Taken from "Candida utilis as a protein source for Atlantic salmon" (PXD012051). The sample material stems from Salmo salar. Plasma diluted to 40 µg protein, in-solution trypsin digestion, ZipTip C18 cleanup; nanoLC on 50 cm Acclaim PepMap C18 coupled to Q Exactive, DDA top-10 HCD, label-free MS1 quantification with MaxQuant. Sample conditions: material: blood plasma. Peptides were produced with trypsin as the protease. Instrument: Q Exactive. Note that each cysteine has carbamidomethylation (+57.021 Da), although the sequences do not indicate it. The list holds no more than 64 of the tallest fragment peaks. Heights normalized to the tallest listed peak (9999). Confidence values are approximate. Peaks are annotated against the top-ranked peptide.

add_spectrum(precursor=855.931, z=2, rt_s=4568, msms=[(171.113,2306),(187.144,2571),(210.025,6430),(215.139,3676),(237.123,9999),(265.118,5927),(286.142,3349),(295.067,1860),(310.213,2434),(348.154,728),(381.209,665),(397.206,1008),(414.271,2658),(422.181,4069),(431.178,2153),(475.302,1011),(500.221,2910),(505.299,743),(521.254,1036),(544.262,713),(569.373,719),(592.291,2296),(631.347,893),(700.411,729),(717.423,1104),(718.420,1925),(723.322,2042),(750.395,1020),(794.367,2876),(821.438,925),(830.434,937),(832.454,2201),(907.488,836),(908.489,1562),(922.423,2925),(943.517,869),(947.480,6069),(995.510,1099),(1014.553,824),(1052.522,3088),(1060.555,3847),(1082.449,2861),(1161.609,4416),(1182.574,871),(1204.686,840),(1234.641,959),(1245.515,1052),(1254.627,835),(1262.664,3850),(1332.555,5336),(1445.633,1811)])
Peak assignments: 947.480 [y(8)], 1161.609 [y(10)], 1262.664 [y(11)], 1060.555 [y(9)], 286.142 [b(3)], 414.271 [int(ITAK)], 171.113 [b(2)], 832.454 [y(7)], 717.423 [y(6)], 475.302 [y(4)], 700.411 [y(6)-NH3]
Putative peptide: GLDYTTIDDEITAKR, probability 99%
Molecular formula: C73H119N19O28
Cleavages seen: 9 of 14
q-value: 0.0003
From protein: Protein Z-dependent protease inhibitor (serpina10b, A0A1S3SPJ9)
Residues: 265-279
Species: Salmo salar
Neutral mass: 1709.847 Da
Likely co-fragmented peptide: TYLSYCQAMAVSCR [z=2] - 265.118 [b(2)], 422.181 [y(3)], 521.254 [y(4)], 592.291 [y(5)], 794.367 [y(7)], 922.423 [y(8)], 1082.449 [y(9)], 1245.515 [y(10)], 1332.555 [y(11)], 1445.633 [y(12)]